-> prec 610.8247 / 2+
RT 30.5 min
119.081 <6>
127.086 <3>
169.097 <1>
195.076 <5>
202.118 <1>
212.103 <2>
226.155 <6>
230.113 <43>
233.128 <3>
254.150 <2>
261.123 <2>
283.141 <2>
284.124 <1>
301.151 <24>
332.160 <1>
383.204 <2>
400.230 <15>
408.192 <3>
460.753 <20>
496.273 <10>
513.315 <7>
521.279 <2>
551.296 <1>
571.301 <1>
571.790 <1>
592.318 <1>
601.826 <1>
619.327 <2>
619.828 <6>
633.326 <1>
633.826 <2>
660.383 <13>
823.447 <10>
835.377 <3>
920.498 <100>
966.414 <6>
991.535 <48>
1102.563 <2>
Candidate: TQAPYFLPGAR
Assignment confidence: confident
Mods: none | Theoretical neutral mass: 1219.6350 Da | Precursor error: -0.1 ppm | Share of listed intensity explained: 86% | Bonds covered: 6 of 10 | Protein: Probable acetyl-CoA acetyltransferase (FEAC_16510, A0A0D8FTW0) | Taxon: Ferrimicrobium acidiphilum | Observed mass: 1219.635 Da | Residues the ladder does not order: T1-Q2, P8-R11
Assignments:
- int(AP), 169.10
- a2, 202.12
- b2-H2O, 212.10
- b2, 230.11
- int(PY-CO), 233.13
- int(PY), 261.12
- b3-H2O, 283.14
- b3-NH3, 284.12
- b3, 301.15
- int(APY), 332.16
- y4-NH3, 383.20
- y4, 400.23
- int(PYF), 408.19
- y8++, 460.75
- y9++, 496.27
- y5, 513.32
- int(PYFL), 521.28
- y6, 660.38
- y7, 823.45
- y8, 920.50
- y9, 991.54
- y10-NH3, 1102.56

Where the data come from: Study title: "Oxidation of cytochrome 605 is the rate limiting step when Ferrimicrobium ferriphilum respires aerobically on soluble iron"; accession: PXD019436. Sample species: Ferrimicrobium acidiphilum DSM 19497. The sample: strain: DSM 19497; material: cells. The digest was prepared with trypsin. Data were collected with HCD fragmentation on Orbitrap Fusion.